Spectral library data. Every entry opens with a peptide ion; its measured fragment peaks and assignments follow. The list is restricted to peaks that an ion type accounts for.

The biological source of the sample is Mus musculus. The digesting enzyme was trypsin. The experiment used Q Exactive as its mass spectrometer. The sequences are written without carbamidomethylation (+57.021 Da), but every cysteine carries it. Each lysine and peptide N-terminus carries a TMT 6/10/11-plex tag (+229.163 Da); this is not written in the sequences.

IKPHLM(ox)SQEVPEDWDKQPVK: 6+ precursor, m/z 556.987
	101.071(114) = immonium Q
	110.072(554) = immonium H
	159.092(618) = immonium W
	199.107(136) = PE-CO internal
	227.103(267) = PE internal
	230.170(811) = cleaved tag
	286.702(132) = y3^2
	342.130(566) = PED internal
	376.276(1000) = y1
	398.919(159) = b6^3
	467.816(366) = b4^2
	470.616(125) = b8^3
	470.950(159) = b8^3 isotope
	473.293(99) = DK internal
	475.346(250) = y2
	486.322(295) = KQ internal
	513.631(726) = b9^3
	520.847(151) = y5-NH3^2
	524.360(195) = b5^2
	546.655(286) = b10^3
	572.397(908) = y3
	578.360(143) = y6-NH3^2
	586.873(154) = y6^2
	597.876(162) = b6^2
	601.352(121) = DKQ internal
	659.376(99) = WDK internal
	705.420(100) = b8^2
	737.430(115) = y8^2
	769.943(603) = b9^2
	819.479(388) = b10^2
Posterior probability: 99%

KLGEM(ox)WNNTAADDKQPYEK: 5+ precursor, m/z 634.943
	159.092(158) = immonium W
	230.170(761) = cleaved tag
	376.278(621) = y1
	383.219(269) = y4^2
	443.793(577) = b4^2
	517.306(392) = b5^2
	610.348(306) = b6^2
	625.878(420) = y6^2
	667.370(273) = b7^2
	668.376(348) = y3
	683.390(282) = y7^2
	716.377(277) = DDKQ internal
	724.397(144) = b8^2
	740.909(657) = y8^2
	765.438(1000) = y4
	776.424(692) = y9^2
	811.943(967) = y10^2
	862.468(153) = y11^2
Posterior probability: 99%

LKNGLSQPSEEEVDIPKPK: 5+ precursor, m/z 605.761
	101.071(41) = immonium Q
	102.055(94) = immonium E
	157.097(44) = PS-CO internal
	167.082(43) = PS-H2O internal
	185.092(43) = PS internal
	201.123(48) = LS internal
	230.170(218) = cleaved tag
	241.082(64) = EE-H2O internal
	259.093(62) = EE internal
	296.124(48) = PSE-H2O internal
	314.136(44) = PSE internal
	376.276(111) = y1
	443.179(36) = PSEE internal
	455.320(67) = y2-H2O
	464.324(1000) = y4^2
	473.329(257) = y2
	520.866(346) = y5^2
	527.837(164) = b6-NH3^2
	536.355(51) = b6^2
	572.223(34) = PSEEE internal
	578.381(342) = y6^2
	591.866(97) = b7-NH3^2
	600.374(83) = b7^2
	609.343(42) = y12^3
	627.915(178) = y7^2
	683.415(52) = b9-H2O^2
	683.909(82) = b9-NH3^2
	692.430(133) = b9^2
	747.948(34) = b10-H2O^2
	748.440(71) = b10-NH3^2
	756.952(127) = b10^2
	812.958(41) = b11-NH3^2
	821.477(93) = b11^2
	927.642(87) = y4
Posterior probability: 99%

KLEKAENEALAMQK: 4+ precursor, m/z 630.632
	101.071(42) = immonium Q
	102.055(68) = immonium E
	104.053(109) = immonium M
	230.170(990) = cleaved tag
	294.217(120) = b1^2
	376.276(722) = y1
	415.284(40) = b3^2
	462.970(183) = b6^3
	487.306(189) = y2-NH3
	500.984(146) = b7^3
	504.334(481) = y2
	543.998(992) = b8^3
	558.344(239) = EKA internal
	567.677(1000) = b9^3
	587.427(98) = b1
	605.372(388) = b10^3
	635.375(465) = y3
	693.951(106) = b6^2
	706.415(405) = y4
	750.965(146) = b7^2
	815.494(474) = b8^2
	819.491(122) = y5
	851.012(523) = b9^2
	907.552(188) = b10^2
	943.070(150) = b11^2
Posterior probability: 99%